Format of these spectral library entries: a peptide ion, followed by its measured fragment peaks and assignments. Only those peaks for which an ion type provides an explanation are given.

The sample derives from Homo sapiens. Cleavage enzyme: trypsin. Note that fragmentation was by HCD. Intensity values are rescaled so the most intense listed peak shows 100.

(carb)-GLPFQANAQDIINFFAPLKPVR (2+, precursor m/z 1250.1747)
120.08 23 immonium F
175.12 27 y1+
197.13 7 int. PV
211.14 7 int. LP
214.12 9 b2+
217.13 24 int. PF-CO
245.13 23 int. PF
276.13 7 int. FQ
311.17 17 b3+
371.24 75 y3+
373.19 87 int. PFQ
444.22 26 int. PFQA
458.24 8 b4+
499.34 18 y4+
558.27 19 int. PFQAN
629.30 24 int. PFQANA
657.33 17 b6+
709.47 100 y6+
780.51 44 y7+
842.42 15 b8+
927.58 30 y8+
1013.05 7 y18-NH3++
1074.65 18 y9+
1135.11 11 y20-NH3++
1135.62 21 y20-NH3++ iso1
1143.63 36 y20++
1144.13 67 y20++ iso1
1188.69 52 y10+
1301.78 40 y11+
1414.86 28 y12+
1529.88 32 y13+
1640.93 8 y14-NH3+
1657.95 22 y14+
1658.94 26 y14+ iso1
1728.98 20 y15+
1825.98 7 y16-NH3+
1843.02 24 y16+
1914.07 18 y17+
1915.06 26 y17+ iso1
Probability: 99%

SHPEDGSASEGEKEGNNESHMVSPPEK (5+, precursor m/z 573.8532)
225.10 26 b2+
346.64 9 b7-H2O++
355.64 7 b7++
382.15 17 b8-H2O++
391.16 4 b8++
425.67 7 b9-H2O++
434.68 7 b9++
462.74 4 y8++
470.26 9 y4+
490.19 6 b10-H2O++
506.25 8 y9++
566.22 4 b5+
570.25 31 precursor-H2O^5
570.45 48 precursor-NH3^5
570.65 40 precursor-NH3^5 iso1
570.85 23 precursor-NH3^5 iso2
571.05 12 precursor-NH3^5 iso3
623.24 17 b6+
623.62 88 y17+++
627.79 5 y11++
666.64 39 y18+++
692.26 35 b7-H2O+
695.65 100 y19+++
710.28 30 b7+
713.33 9 y13++
719.32 25 y20+++
748.34 6 y21+++
763.30 16 b8-H2O+
777.85 5 y14++
781.31 26 b8+
787.41 5 y7+
850.34 8 b9-H2O+
868.34 4 b9+
Probability: 99%

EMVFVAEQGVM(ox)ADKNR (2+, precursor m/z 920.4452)
120.08 22 immonium F
175.12 12 y1+
219.15 19 int. VF-CO
233.10 37 a2+
243.08 9 b2-H2O+
247.15 30 int. VF
261.09 96 b2+
289.16 14 y2+
342.15 45 b3-H2O+
346.21 10 int. VFV
360.16 95 b3+
378.19 9 int. MVF
417.26 63 y3+
447.22 8 int. FVAE
479.24 21 a4+
489.22 23 b4-H2O+
507.23 56 b4+
532.29 16 y4+
585.80 10 y11-CH4SO++
588.29 12 b5-H2O+
603.32 20 y5+
606.30 19 b5+
617.80 19 y11++
659.32 10 b6-H2O+
667.33 18 y12++
677.33 14 b6+
686.36 24 y6-CH4SO+
708.87 17 y13-CH4SO++
740.87 29 y13++
750.36 25 y6+
758.40 11 y14-CH4SO++
758.90 12 y14-CH4SO++ iso1
785.43 8 y7-CH4SO+
790.40 18 y14++
806.38 8 b7+
842.45 45 y8-CH4SO+
849.43 11 y7+
888.45 78 y8-H2O+
906.45 57 y8+
911.44 15 precursor-H2O++
911.94 25 precursor-NH3++
970.51 26 y9-CH4SO+
1017.49 12 y9-NH3+
1034.51 36 y9+
1099.56 37 y10-CH4SO+
1163.55 43 y10+
1170.59 83 y11-CH4SO+
1217.57 10 y11-NH3+
1234.59 100 y11+
1269.66 27 y12-CH4SO+
1333.66 32 y12+
1416.73 18 y13-CH4SO+
1480.73 20 y13+
Probability: 99%